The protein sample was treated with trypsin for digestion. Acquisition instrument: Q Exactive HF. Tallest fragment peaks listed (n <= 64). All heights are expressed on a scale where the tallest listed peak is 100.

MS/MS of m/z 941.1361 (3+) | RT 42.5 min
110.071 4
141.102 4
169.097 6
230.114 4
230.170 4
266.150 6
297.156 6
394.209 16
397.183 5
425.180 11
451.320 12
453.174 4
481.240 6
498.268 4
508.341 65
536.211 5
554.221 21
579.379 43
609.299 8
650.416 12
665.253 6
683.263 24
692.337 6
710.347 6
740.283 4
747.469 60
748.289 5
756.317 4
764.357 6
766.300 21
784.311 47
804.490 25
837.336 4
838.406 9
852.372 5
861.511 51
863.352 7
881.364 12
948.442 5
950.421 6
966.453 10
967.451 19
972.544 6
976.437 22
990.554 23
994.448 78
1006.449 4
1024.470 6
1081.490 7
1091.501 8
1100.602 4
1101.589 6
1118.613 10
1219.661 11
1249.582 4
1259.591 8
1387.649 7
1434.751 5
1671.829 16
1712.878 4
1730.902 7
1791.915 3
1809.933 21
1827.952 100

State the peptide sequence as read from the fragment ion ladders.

Neutral precursor mass: 2820.386 Da, from m/z 941.1361 at charge 3+.

From a start of water plus a proton (19.018), the y ions read from the C-terminal end:
y1 451.320: +432.302 = K(+304.21)
y2 508.341: +57.021 = G
y3 579.379: +71.038 = A
y4 650.416: +71.037 = A
y5 747.469: +97.053 = P
y6 804.490: +57.021 = G
y7 861.511: +57.021 = G
y8 990.554: +129.043 = E
y9 1118.613: +128.059 = Q
y10 1219.661: +101.048 = T
y12 1434.751: +215.090 = possibly N + T, or Q + S
y? 1730.902: +296.151 = residues left unassigned
y? 1827.952: +97.050 = P
Delta mass, final y ion to intact peptide (MH+): 993.44 = residues left unassigned

From a start of one proton (1.007), the b ions read from the N-terminal end:
b? 425.180: +424.173 = residues left unassigned
b? 554.221: +129.041 = E
b? 683.263: +129.042 = E
b? 784.311: +101.048 = T
b? 881.364: +97.053 = P
b? 994.448: +113.084 = L/I
b? 1091.501: +97.053 = P
b? 1259.591: +168.090 = possibly A + P
b? 1387.649: +128.058 = Q

What the steps support is [424.173]EETPLP[168.090]Q[215.090]TQEGGPAAGK(tmtpro); they leave the rest open. I and L are not distinguished.

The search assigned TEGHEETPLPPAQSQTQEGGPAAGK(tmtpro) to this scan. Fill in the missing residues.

424.173 Da is TEGH, whose residues add up to 424.171.
168.090 Da is PA, whose residues add up to 168.090.
215.090 Da is SQ, whose residues add up to 215.091.
The peptide's calculated mass is 2820.385 Da.

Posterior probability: 0.99
Annotated peaks: 110.07 = immonium H, 141.10 = internal PA-CO, 169.10 = internal PA, 230.11 = internal QT, 266.15 = internal PPA, 297.16 = internal PAQ, 394.21 = internal PPAQ, 397.18 = a4, 425.18 = b4, 451.32 = y1, 453.17 = internal EGHE, 481.24 = internal PPAQS, 508.34 = y2, 536.21 = b5-H2O, 554.22 = b5, 579.38 = y3, 609.30 = internal PPAQSQ, 650.42 = y4, 665.25 = b6-H2O, 683.26 = b6, 747.47 = y5, 756.32 = a7, 766.30 = b7-H2O, 784.31 = b7, 804.49 = y6, 861.51 = y7, 863.35 = b8-H2O, 881.36 = b8, 966.45 = a9, 972.54 = y8-H2O, 976.44 = b9-H2O, 990.55 = y8, 994.45 = b9, 1091.50 = b10, 1100.60 = y9-H2O, 1101.59 = y9-NH3, 1118.61 = y9, 1219.66 = y10, 1259.59 = b12, 1387.65 = b13, 1434.75 = y12, 1712.88 = y15-H2O, 1730.90 = y15, 1809.93 = y16-H2O, 1827.95 = y16